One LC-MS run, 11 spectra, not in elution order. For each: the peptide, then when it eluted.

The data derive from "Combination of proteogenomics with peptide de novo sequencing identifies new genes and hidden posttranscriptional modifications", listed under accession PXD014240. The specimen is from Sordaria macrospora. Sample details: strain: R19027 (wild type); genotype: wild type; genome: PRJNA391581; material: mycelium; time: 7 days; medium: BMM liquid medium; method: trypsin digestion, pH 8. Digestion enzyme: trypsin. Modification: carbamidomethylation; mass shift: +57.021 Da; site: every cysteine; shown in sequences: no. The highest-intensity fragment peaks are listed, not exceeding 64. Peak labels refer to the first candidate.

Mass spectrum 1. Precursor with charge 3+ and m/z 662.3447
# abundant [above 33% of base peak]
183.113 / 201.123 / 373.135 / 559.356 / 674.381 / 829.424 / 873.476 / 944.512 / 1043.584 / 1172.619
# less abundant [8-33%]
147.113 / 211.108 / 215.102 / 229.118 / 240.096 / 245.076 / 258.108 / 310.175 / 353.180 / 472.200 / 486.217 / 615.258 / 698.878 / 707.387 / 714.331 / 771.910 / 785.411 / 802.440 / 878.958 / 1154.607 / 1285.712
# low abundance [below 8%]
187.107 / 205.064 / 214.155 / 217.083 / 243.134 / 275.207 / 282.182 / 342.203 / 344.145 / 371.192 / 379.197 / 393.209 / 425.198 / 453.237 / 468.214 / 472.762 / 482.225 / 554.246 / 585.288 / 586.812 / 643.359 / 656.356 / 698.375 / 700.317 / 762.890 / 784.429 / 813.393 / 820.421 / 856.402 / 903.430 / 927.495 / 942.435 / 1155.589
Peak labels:
  147.113 y1 +K
  275.207 y2 +K
  559.356 y5 +GNL
  674.381 y6 +N[Deamidated]
  802.440 y7 +Q
  873.476 y8 +A
  944.512 y9 +A
  472.762 y9(2+)
  1043.584 y10 +V
  1172.619 y11 +E
  586.812 y11(2+)
  1285.712 y12 +I
  643.359 y12(2+)
  707.387 y13(2+) +Q
  771.910 y14(2+) +E
  829.424 y15(2+) +D
  878.958 y16(2+) +V
  229.118 b2 +EV
  700.317 b6
  813.393 b7 +I
  942.435 b8 +E
  785.411 y7-NH3
  393.209 y7-NH3(2+)
  927.495 y9-NH3
  1154.607 y11-H2O
  1155.589 y11-NH3
  698.375 y13-H2O(2+)
  698.878 y13-NH3(2+)
  820.421 y15-H2O(2+)
  211.108 b2-H2O
  310.175 b3-H2O
  425.198 b4-H2O
  554.246 b5-H2O
  201.123 a2
  187.107 int VD-CO
  215.102 int VD
  217.083 int DE-CO
  240.096 int EQ-H2O
  243.134 int IE
  245.076 int DE
  258.108 int EQ
  342.203 int IEV
  344.145 int VDE
  353.180 int EQI-H2O
  371.192 int EQI
  373.135 int DEQ
  472.200 int VDEQ
  486.217 int DEQI
Best match: EVVDEQIEVAAQN[Deamidated]GNLKK - 99%
RT (min): 37.9

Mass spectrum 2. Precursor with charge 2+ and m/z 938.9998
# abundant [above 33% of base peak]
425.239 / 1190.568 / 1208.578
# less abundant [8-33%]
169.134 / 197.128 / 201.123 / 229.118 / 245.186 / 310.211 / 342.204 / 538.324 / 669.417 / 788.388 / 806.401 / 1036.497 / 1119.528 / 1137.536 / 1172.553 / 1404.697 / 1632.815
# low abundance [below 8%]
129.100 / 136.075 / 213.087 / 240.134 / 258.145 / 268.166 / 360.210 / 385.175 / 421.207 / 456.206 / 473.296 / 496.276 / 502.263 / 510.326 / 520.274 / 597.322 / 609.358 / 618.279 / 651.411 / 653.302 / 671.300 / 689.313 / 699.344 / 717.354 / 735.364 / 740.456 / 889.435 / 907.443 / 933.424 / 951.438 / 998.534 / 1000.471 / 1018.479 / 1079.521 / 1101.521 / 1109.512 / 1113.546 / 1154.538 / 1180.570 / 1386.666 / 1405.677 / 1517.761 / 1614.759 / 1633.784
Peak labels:
  245.186 y2 +LL
  360.210 y3 +D
  473.296 y4 +I
  669.417 y6 +PV
  740.456 y7 +A
  258.145 b2 +EK
  421.207 b3 +Y
  520.274 b4 +V
  735.364 b7 +SGA
  806.401 b8 +A
  907.443 b9 +T
  1036.497 b10 +E
  1137.536 b11 +T
  1208.578 b12 +A
  1404.697 b14 +PV
  1517.761 b15 +I
  1632.815 b16 +D
  342.204 y3-H2O
  651.411 y6-H2O
  240.134 b2-H2O
  502.263 b4-H2O
  717.354 b7-H2O
  788.388 b8-H2O
  889.435 b9-H2O
  1018.479 b10-H2O
  1119.528 b11-H2O
  1190.568 b12-H2O
  1386.666 b14-H2O
  169.134 int PV-CO
  197.128 int PV
  201.123 int ID-CO
  229.118 int ID
  268.166 int APV
  310.211 int PVI
  425.239 int PVID
  538.324 int PVIDL
  136.075 imm. Y
Best match: EKYVSGAATETAPVIDLL - 99%
RT (min): 77.1

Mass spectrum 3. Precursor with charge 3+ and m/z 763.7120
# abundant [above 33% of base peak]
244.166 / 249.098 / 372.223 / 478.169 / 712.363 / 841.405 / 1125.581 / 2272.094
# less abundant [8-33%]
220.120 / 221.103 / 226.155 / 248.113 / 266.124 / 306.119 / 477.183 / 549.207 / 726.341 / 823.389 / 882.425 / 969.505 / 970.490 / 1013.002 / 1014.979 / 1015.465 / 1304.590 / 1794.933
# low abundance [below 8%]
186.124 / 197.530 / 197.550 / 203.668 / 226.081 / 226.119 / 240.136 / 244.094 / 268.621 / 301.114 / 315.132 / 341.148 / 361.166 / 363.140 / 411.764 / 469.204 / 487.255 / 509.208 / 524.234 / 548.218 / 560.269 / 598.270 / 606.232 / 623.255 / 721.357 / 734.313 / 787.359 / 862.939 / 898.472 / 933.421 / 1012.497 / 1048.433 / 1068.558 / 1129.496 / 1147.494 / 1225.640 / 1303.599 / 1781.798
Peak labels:
  244.166 y2 +PK
  372.223 y4 +GA
  487.255 y5 +N[Deamidated]
  712.363 y7 +PQ
  841.405 y8 +E
  969.505 y9 +K
  1068.558 y10 +V
  1125.581 y11 +G
  1794.933 y18
  1012.497 y21(2+) +GGD
  266.124 b2 +QH
  623.255 b7
  226.155 y2-H2O
  823.389 y8-H2O
  248.113 b2-H2O
  249.098 b2-NH3
  306.119 b3-NH3
  363.140 b4-NH3
  477.183 b5-H2O
  478.169 b5-NH3
  548.218 b6-H2O
  549.207 b6-NH3
  606.232 b7-NH3
  734.313 b8-NH3
  933.421 b10-H2O
  1048.433 b11-NH3
  524.234 b11-H2O(2+)
  1147.494 b12-NH3
  1303.599 b14-NH3
  1014.979 b21-NH3(2+)
  186.124 int GK
  226.081 int EN-H2O
  226.119 int PQ
  244.094 int EN
  301.114 int QN[Deamidated]G
  315.132 int AEN
  341.148 int PQN[Deamidated]
  469.204 int PQN[Deamidated]GA
Best match: QHGGDAGKAENVGVKEPQN[Deamidated]GAPK - 99%
RT (min): 7.3

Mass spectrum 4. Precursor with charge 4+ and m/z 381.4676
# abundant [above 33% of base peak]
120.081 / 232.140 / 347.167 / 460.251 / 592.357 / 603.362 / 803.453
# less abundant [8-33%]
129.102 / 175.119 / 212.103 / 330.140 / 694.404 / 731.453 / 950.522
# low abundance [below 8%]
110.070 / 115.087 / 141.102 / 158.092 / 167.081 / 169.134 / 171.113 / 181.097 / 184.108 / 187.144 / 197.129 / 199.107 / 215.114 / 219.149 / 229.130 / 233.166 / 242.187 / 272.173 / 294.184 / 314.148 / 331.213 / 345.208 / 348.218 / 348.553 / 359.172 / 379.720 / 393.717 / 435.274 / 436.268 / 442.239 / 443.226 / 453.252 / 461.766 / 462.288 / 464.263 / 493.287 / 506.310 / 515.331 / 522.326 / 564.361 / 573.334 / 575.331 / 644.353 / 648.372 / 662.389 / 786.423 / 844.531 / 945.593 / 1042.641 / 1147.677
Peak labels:
  175.119 y1 +R
  232.140 y2 +G
  347.167 y3 +N[Deamidated]
  460.251 y4 +I
  573.334 y5 +I
  436.268 b4
  493.287 b5 +G
  592.357 b6 +V
  345.208 b7(2+) +P
  803.453 b8 +N
  950.522 b9 +F
  158.092 y1-NH3
  215.114 y2-NH3
  330.140 y3-NH3
  442.239 y4-H2O
  443.226 y4-NH3
  141.102 b3-H2O(2+)
  575.331 b6-NH3
  786.423 b8-NH3
  393.717 b8-NH3(2+)
  564.361 a6
  169.134 int VP-CO
  171.113 int GI
  184.108 int PN-CO
  197.129 int VP
  212.103 int PN
  359.172 int PNF
  110.070 imm. H
  120.081 imm. F
Best match: KGIHGVPNFIIN[Deamidated]GR - 99%
RT (min): 42.1

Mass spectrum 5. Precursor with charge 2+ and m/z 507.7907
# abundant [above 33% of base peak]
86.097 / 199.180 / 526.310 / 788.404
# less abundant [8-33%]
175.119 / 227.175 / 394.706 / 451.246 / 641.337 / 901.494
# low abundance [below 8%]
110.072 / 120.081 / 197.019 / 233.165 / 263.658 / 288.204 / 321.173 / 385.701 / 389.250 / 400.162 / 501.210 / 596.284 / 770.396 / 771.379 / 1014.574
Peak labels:
  175.119 y1 +R
  288.204 y2 +I
  389.250 y3 +T
  526.310 y4 +H
  263.658 y4(2+)
  641.337 y5 +D
  321.173 y5(2+)
  788.404 y6 +F
  394.706 y6(2+)
  901.494 y7 +I
  451.246 y7(2+)
  227.175 b2 +II
  770.396 y6-H2O
  771.379 y6-NH3
  385.701 y6-H2O(2+)
  199.180 a2
  1014.574 precursor
  400.162 int FDH
  501.210 int FDHT
  86.097 imm. L/I
  110.072 imm. H
  120.081 imm. F
Best match: IIFDHTIR - 99%
RT (min): 31.1

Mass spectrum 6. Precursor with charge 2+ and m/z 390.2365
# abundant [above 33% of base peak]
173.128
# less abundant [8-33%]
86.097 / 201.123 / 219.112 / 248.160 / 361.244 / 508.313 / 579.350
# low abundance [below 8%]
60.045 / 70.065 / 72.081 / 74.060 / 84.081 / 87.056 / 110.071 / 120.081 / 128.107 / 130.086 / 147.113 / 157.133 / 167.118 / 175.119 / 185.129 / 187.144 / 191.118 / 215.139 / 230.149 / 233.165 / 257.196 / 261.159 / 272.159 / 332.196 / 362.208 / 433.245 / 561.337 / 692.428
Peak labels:
  147.113 y1 +K
  248.160 y2 +T
  361.244 y3 +L
  508.313 y4 +F
  579.350 y5 +A
  692.428 y6 +L
  201.123 b2 +SL
  272.159 b3 +A
  130.086 y1-NH3
  230.149 y2-H2O
  561.337 y5-H2O
  60.045 a1
  173.128 a2
  157.133 int LA-CO
  185.129 int LA
  187.144 int LT-CO
  191.118 int AF-CO
  215.139 int LT
  219.112 int AF
  233.165 int FL-CO
  261.159 int FL
  332.196 int LAF
  362.208 int FLT
  433.245 int AFLT
  74.060 imm. T
  84.081 imm. K-NH3
  86.097 imm. L/I
  120.081 imm. F
Best match: SLAFLTK - 99%
RT (min): 39.7

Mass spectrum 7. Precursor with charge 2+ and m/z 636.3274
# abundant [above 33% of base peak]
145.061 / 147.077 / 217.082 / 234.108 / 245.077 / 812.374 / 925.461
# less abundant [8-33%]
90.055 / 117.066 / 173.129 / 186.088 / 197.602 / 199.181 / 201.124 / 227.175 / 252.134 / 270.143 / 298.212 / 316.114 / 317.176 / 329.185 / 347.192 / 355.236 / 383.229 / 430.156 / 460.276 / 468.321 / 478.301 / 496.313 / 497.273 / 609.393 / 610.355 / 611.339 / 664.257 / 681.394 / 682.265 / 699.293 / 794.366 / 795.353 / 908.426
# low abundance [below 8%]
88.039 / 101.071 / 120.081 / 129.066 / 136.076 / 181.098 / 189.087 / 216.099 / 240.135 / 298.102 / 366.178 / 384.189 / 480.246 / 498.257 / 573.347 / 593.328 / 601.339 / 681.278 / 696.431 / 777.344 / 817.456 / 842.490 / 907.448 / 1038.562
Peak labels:
  90.055 y1 +A
  147.077 y2 +G
  234.108 y3 +S
  347.192 y4 +L
  460.276 y5 +L
  842.490 y9
  245.077 b2 +DE
  316.114 b3 +A
  430.156 b4 +N
  699.293 b7 +PTA
  812.374 b8 +L
  925.461 b9 +L
  129.066 y2-H2O
  216.099 y3-H2O
  329.185 y4-H2O
  298.102 b3-H2O
  681.278 b7-H2O
  682.265 b7-NH3
  794.366 b8-H2O
  795.353 b8-NH3
  907.448 b9-H2O
  88.039 a1
  217.082 a2
  117.066 int SG-CO
  145.061 int SG
  173.129 int LS-CO
  186.088 int AN
  199.181 int LL-CO
  201.124 int LS
  227.175 int LL
  252.134 int PTA-H2O
  270.143 int PTA
  298.212 int ALL
  383.229 int PTAL
  384.189 int ANPT
  496.313 int PTALL
  609.393 int PTALLL
Best match: DEANPTALLLSGA - 99%
RT (min): 89.7

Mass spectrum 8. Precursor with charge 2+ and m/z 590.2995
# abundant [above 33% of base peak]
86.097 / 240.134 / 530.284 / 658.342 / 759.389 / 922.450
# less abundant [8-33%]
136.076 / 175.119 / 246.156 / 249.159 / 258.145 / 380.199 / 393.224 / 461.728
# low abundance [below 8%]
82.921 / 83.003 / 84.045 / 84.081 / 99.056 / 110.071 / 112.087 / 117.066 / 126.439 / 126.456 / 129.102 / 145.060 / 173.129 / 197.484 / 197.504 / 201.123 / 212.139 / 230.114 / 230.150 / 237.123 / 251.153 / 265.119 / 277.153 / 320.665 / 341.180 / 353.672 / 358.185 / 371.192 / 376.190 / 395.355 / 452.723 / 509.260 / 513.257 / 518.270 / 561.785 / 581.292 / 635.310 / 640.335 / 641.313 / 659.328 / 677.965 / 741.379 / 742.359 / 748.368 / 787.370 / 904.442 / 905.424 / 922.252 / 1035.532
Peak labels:
  175.119 y1 +R
  246.156 y2 +A
  393.224 y3 +F
  530.284 y4 +H
  658.342 y5 +Q
  759.389 y6 +T
  380.199 y6(2+)
  922.450 y7 +Y
  461.728 y7(2+)
  1035.532 y8 +L
  518.270 y8(2+)
  561.785 y9(2+) +S
  145.060 b2 +GS
  258.145 b3 +L
  787.370 b7
  513.257 y4-NH3
  641.313 y5-NH3
  741.379 y6-H2O
  742.359 y6-NH3
  371.192 y6-H2O(2+)
  904.442 y7-H2O
  905.424 y7-NH3
  452.723 y7-H2O(2+)
  509.260 y8-H2O(2+)
  240.134 b3-H2O
  117.066 a2
  230.150 a3
  581.292 precursor-H2O(2+)
  173.129 int SL-CO
  201.123 int SL
  230.114 int TQ
  237.123 int YT-CO
  249.159 int LY-CO
  265.119 int YT
  277.153 int LY
  84.045 imm. Q-NH3
  86.097 imm. L/I
  110.071 imm. H
  112.087 imm. R-NH3
  136.076 imm. Y
Best match: GSLYTQHFAR - 99%
RT (min): 17.5

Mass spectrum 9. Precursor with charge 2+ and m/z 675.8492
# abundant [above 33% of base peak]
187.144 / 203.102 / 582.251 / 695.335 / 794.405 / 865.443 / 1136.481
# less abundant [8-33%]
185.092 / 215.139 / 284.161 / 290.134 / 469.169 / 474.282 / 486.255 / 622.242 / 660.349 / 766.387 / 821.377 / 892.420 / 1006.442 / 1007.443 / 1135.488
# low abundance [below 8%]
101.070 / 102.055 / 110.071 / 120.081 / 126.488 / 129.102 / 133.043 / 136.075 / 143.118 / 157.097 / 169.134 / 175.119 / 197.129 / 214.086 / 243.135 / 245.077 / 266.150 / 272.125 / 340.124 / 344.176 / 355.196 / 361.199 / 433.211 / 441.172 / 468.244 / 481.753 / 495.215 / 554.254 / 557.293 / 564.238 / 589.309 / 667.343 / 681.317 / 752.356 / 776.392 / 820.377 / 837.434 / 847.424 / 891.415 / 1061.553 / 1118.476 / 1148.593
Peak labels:
  203.102 y2 +PS
  290.134 y3 +S
  486.255 y5 +PV
  557.293 y6 +A
  340.124 b3 +SDH
  469.169 b4 +E
  582.251 b5 +L
  695.335 b6 +L
  794.405 b7 +V
  865.443 b8 +A
  481.753 b9(2+) +P
  1061.553 b10 +V
  1148.593 b11 +S
  185.092 y2-H2O
  272.125 y3-H2O
  468.244 y5-H2O
  564.238 b5-H2O
  776.392 b7-H2O
  847.424 b8-H2O
  441.172 a4
  554.254 a5
  667.343 a6
  169.134 int PV-CO
  197.129 int PV
  215.139 int EL-CO
  243.135 int EL
  266.150 int PVS-H2O
  284.161 int PVS
  355.196 int APVS
  102.055 imm. E
  110.071 imm. H
Best match: SDHELLVAPVSPS - 99%
RT (min): 52.5

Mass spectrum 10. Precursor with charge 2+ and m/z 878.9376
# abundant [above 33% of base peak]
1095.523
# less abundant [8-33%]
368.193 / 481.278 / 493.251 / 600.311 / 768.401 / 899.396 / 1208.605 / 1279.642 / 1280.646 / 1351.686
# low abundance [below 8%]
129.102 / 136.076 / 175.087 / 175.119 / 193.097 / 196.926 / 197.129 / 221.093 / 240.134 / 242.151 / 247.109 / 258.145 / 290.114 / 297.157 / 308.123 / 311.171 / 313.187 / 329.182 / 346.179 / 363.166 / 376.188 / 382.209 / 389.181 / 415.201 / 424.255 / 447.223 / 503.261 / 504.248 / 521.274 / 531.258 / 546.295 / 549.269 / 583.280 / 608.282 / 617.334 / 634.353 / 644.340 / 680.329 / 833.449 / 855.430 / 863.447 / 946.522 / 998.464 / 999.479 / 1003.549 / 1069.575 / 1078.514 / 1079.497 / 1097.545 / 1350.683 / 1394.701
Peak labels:
  175.119 y1 +R
  346.179 y3 +NG
  493.251 y4 +F
  608.282 y5 +D
  899.396 y8 +GYA
  998.464 y9 +V
  1095.523 y10 +P
  1208.605 y11 +L
  1279.642 y12 +A
  1350.683 y13 +A
  221.093 b2 +GY
  308.123 b3 +S
  549.269 b6 +VAA
  1078.514 y10-NH3
  290.114 b3-H2O
  389.181 b4-H2O
  531.258 b6-H2O
  644.340 b7-H2O
  193.097 a2
  521.274 a6
  197.129 int PV
  240.134 int SVA-H2O
  242.151 int VAA
  258.145 int SVA
  329.182 int SVAA
  136.076 imm. Y
  1280.646 y12+i
  1351.686 y13+i
Best match: GYSVAALPVGYADFNGR - 99%
RT (min): 68.7

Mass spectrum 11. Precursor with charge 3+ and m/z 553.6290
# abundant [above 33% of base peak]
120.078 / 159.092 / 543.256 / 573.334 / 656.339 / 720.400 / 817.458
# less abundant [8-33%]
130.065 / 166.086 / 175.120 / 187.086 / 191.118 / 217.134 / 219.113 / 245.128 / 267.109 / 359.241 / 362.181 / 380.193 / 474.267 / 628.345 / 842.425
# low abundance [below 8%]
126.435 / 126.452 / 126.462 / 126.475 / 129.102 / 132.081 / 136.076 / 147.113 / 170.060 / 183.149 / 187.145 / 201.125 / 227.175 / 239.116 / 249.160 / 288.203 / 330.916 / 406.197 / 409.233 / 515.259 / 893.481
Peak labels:
  175.120 y1 +R
  288.203 y2 +I
  359.241 y3 +A
  474.267 y4 +D
  573.334 y5 +V
  720.400 y6 +F
  817.458 y7 +P
  409.233 y7(2+)
  267.109 b2 +HE
  380.193 b3 +L
  543.256 b4 +Y
  656.339 b5 +L
  842.425 b6 +W
  362.181 b3-H2O
  239.116 a2
  515.259 a4
  628.345 a5
  217.134 int PF-CO
  245.128 int PF
  406.197 int ELY
  136.076 imm. Y
  159.092 imm. W
Best match: HELYLWPFVDAIR - 99%
RT (min): 85.3